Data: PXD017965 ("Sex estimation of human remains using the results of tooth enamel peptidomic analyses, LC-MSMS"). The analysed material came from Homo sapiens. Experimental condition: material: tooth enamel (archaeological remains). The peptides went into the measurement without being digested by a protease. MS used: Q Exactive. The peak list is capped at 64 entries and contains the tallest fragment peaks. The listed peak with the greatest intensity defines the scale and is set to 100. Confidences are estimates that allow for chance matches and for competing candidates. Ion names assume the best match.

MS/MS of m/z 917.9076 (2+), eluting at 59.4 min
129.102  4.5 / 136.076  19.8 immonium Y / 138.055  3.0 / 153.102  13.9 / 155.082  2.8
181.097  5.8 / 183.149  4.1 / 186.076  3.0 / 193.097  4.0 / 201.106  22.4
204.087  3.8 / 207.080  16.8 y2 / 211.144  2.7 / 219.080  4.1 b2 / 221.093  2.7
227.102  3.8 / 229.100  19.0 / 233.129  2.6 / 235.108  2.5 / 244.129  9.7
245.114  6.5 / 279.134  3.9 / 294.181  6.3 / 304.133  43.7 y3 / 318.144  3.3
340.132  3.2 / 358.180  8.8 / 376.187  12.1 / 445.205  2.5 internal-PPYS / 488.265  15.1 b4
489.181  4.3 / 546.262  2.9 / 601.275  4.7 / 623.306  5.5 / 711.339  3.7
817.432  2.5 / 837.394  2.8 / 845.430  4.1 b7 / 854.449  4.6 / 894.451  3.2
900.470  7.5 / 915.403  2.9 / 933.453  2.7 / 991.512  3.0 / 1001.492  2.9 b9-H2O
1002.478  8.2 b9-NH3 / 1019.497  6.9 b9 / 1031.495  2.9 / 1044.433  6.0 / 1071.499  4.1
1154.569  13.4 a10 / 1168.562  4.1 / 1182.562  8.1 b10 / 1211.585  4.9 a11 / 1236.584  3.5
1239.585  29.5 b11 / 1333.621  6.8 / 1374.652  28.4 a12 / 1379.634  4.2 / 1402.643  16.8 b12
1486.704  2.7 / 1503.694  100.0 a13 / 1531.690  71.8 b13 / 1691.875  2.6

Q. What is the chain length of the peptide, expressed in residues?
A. Residue count: 16.

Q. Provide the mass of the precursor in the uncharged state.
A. The calculation (m/z − 1.00728) × 2 returns 1833.801 Da.

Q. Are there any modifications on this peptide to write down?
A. None.

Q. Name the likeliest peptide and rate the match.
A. SMIRPPYSSYGYEPMG
Confidence in the match: confident
Lower-ranked matches: none found

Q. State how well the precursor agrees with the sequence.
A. Since the calculated m/z is 917.9106, the error works out to -3.2 ppm.

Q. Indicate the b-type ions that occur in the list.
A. b2, b4, b7, b9, b10, b11, b12 and b13.

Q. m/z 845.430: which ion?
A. Peak m/z 845.430 -> b7: the first 7 residues (SMIRPPY), charge 1+.

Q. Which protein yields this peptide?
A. Amelogenin, Y isoform (AMELY, Q99218), residues 58 to 73.